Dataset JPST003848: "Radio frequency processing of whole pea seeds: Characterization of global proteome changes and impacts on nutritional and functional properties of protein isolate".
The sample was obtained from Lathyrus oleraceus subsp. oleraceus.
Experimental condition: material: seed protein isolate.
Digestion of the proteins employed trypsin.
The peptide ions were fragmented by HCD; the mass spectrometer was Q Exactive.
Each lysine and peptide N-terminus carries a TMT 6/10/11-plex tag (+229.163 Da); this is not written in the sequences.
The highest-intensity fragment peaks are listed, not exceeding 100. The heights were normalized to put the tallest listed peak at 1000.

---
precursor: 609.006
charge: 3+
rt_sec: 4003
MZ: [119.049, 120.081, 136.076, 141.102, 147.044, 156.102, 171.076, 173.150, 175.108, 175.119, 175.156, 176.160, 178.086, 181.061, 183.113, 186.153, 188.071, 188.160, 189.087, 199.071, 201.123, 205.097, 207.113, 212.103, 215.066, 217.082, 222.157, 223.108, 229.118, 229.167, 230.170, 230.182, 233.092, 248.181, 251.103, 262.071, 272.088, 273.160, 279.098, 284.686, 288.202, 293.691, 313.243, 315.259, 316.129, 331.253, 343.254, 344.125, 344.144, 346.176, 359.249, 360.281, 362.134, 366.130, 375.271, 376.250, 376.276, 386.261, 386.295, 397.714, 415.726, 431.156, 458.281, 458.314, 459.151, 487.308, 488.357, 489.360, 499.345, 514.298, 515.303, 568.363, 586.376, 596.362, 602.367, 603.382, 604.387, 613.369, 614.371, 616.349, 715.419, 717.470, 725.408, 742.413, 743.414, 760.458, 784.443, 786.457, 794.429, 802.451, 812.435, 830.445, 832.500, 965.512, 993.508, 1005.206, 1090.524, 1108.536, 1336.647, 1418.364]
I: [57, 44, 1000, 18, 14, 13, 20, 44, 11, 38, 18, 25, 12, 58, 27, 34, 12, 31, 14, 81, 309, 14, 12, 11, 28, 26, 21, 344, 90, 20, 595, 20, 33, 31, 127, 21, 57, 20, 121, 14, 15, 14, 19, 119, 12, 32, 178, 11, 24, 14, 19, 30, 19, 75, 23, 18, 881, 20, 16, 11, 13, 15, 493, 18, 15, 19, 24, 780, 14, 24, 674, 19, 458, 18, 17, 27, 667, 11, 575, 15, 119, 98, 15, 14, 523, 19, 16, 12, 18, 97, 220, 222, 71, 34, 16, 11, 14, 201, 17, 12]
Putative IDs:
- LDGVESYDIDLK - near certain, 99%
Modified residues: only the fixed ones
Formula: C76[13C]8H135N15[15N]2O27
Monoisotopic mass: 1823.9922 Da
Explained intensity: 88%
Cleavages seen: 11 of 11
Observed mass: 1823.996 Da
Order not fixed by the main ion series: none
Peak annotations:
136.08: immonium Y
376.28: y(1)
489.36: y(2)
515.30: b(3)
604.39: y(3)
230.17: tag ion
614.37: b(4)
743.41: b(5)
458.28: b(2)
586.38: y(3)-H2O
223.11: SY-CO internal
201.12: VE-CO internal
830.45: b(6)
812.44: b(6)-H2O
1108.54: b(8)
343.25: b(1)
251.10: SY internal
279.10: YD internal
315.26: a(1)
715.42: a(5)
717.47: y(4)
802.45: a(6)
229.12: VE internal
199.07: ES-H2O internal
366.13: SYD internal
832.50: y(5)
965.51: a(7)
233.09: SY-H2O internal
217.08: ES internal
344.14: DID internal
487.31: a(3)
359.25: y(1)-NH3
596.36: b(4)-H2O
1336.65: b(10)
993.51: b(7)
725.41: b(5)-H2O
293.69: y(3)-H2O++
189.09: ES-CO internal
1090.52: b(8)-H2O